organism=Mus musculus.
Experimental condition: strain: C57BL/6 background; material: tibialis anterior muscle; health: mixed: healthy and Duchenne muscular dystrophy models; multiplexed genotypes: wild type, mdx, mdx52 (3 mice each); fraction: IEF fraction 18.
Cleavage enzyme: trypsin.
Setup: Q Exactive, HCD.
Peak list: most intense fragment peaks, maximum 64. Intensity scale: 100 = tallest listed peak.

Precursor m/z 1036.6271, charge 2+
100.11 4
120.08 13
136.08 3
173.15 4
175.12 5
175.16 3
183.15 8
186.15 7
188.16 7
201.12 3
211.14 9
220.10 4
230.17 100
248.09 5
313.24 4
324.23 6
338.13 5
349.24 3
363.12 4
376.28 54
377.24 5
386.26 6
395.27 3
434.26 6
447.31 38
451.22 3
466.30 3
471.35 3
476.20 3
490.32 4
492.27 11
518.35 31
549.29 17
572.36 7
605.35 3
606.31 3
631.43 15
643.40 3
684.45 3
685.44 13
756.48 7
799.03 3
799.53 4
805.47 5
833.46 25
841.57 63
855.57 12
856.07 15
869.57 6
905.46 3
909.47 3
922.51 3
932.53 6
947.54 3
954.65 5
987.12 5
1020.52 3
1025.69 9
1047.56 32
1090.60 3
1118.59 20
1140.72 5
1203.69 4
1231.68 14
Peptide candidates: {"[+229.1629]-FDIK[+100.0160]VDAIPLLAAK[+229.1629]": 0.90}
Modified residues: a TMT 6/10/11-plex tag on the N-terminus, succinylation on K4 and a TMT 6/10/11-plex tag on K14
Theoretical neutral mass: 2071.2335 Da
Explained intensity: 72%
Bond coverage: 12 of 13
Source protein: Nebulin (Neb, A0A571BF58)
Measured neutral mass: 2071.240 Da
Fragment annotation:
| m/z | ion |
|---|---|
| 230.17 | tag ion |
| 841.57 | y6 |
| 376.28 | y1 |
| 447.31 | y2 |
| 1047.56 | b6 |
| 518.35 | y3 |
| 833.46 | b4 |
| 1118.59 | b7 |
| 631.43 | y4 |
| 1231.68 | b8 |
| 120.08 | imm F |
| 492.27 | b2 |
| 1025.69 | y8 |
| 211.14 | int. IP |
| 183.15 | int. IP-CO |
| 932.53 | b5 |
| 324.23 | int. IPL |
| 1140.72 | y9 |
| 805.47 | a4 |
| 377.24 | b1 |
| 954.65 | y7 |
| 1203.69 | a8 |
| 605.35 | b3 |
| 395.27 | int. AIPL |
| 349.24 | a1 |
| 1090.60 | a7 |
| 466.30 | int. PLLAA |